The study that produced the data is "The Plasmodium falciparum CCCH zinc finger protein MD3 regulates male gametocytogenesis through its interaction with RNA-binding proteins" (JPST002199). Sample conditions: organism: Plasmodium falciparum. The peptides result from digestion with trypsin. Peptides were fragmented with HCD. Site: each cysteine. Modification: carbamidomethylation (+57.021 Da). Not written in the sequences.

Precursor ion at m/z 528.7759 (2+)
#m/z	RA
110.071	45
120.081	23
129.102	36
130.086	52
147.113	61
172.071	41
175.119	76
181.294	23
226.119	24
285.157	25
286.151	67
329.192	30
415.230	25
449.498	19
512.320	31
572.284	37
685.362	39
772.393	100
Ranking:
1. NGLSLNEGPR - 0.99
Formula: C43H73N15O16
Precursor mass error: +1.2 ppm
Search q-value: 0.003
Observed mass: 1055.537 Da
Stretches of unproven order: N1-G2, N6-E7, G8-P9
Fragment annotation: 172.071 -> b(2), 175.119 -> y(1), 285.157 -> b(3), 329.192 -> y(3), 572.284 -> y(5), 685.362 -> y(6), 772.393 -> y(7)